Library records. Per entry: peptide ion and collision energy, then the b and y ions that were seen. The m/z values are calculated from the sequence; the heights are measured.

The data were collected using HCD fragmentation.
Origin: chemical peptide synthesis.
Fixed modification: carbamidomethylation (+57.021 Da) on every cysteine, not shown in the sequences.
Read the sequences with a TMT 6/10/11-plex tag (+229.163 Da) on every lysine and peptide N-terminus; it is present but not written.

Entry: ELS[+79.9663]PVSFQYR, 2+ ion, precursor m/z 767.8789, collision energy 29
175.1190	23	y1
338.1823	5	y2
359.2128	43	b1
466.2408	6	y3
472.2969	23	b2
613.3093	10	y4
639.2952	3	b3
700.3413	17	y5
835.4164	7	b5
896.4625	100	y7

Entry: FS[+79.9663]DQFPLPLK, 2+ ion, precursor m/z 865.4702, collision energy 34
376.2757	40	y1
377.2386	18	b1
489.3598	4	y2
544.2370	3	b2
586.4125	100	y3
659.2639	14	b3
699.4966	5	y4
787.3225	8	b4
796.5494	64	y5
934.3909	16	b5
943.6178	14	y6
1071.6764	13	y7
1144.5277	6	b7
1186.7034	7	y8

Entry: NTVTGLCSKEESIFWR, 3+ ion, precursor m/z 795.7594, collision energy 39
175.1190	100	y1
344.2131	53	b1
361.1983	20	y2
445.2608	54	b2
508.2667	19	y3
544.3292	38	b3
621.3508	9	y4
645.3769	20	b4
662.3666	7	y8++
702.3984	33	b5
705.8826	7	y9++
708.3828	31	y5
710.4052	13	b9++
774.9265	15	b10++
785.8979	11	y10++
815.4824	19	b6
837.4254	19	y6
839.4478	22	b11++
842.4399	6	y11++
870.9507	11	y12++
882.9637	36	b12++
921.4745	21	y13++
939.5058	16	b13++
966.4680	10	y7
971.0087	10	y14++
975.5131	6	b7
1013.0400	10	b14++
1021.5325	10	y15++
1062.5452	5	b8
1106.0796	15	b15++
1323.7258	1	y8
1410.7579	3	y9
1570.7886	3	y10

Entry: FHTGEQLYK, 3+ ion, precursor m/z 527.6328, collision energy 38
257.6524	15	b2++
270.1732	4	y2++
308.1762	16	b3++
336.6870	18	b4++
376.2757	63	y1
377.2386	17	b1
401.2083	39	b5++
465.2375	52	b6++
514.2975	32	b2
521.7796	2	b7++
539.3391	100	y2
615.3452	5	b3
652.4232	33	y3
672.3667	6	b4
780.4817	8	y4
801.4092	19	b5
909.5243	2	y5
929.4678	6	b6
966.5458	3	y6

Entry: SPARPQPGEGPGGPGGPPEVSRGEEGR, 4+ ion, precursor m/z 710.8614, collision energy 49
175.1190	53	y1
181.0951	5	y3++
232.1404	100	y2
317.2022	91	b1
321.2003	11	b4++
361.1830	33	y3
395.6937	2	y7++
414.2550	3	b2
433.7559	15	b6++
445.2279	14	y8++
482.2823	4	b7++
485.2921	35	b3
490.2256	7	y4
494.2428	3	y15+++
510.7930	10	b8++
547.2471	50	y5
558.2756	8	y10++
575.3143	37	b9++
603.8251	87	b10++
606.8020	11	y11++
635.3127	10	y12++
641.3932	6	b4
652.3514	6	b11++
663.8235	9	y13++
680.8622	36	b12++
709.3729	81	b13++
712.3499	14	y14++
738.4460	4	b5
769.3713	11	y16++
786.4100	15	b15++
814.9208	13	b16++
817.8977	7	y17++
846.4084	13	y18++
863.4471	4	b17++
866.5046	5	b6
939.4404	4	y20++
976.4948	6	b19++
987.9669	7	y21++
1100.5225	10	y23++
1115.5439	5	y10
1149.6213	10	b9
1178.5731	8	y24++
1206.6428	10	b10
1212.5967	4	y11
1262.6180	4	y26++
1417.7385	8	b13

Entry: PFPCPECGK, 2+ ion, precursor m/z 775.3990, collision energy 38
327.2230	9	b1
376.2757	32	y1
410.2152	3	y5++
433.2972	23	y2
474.2914	100	b2
538.7570	3	y7++
593.3278	43	y3
722.3704	6	y4
731.3748	23	b4
819.4232	94	y5
957.4702	9	b6
979.4539	16	y6
1076.5066	98	y7
1223.5751	11	y8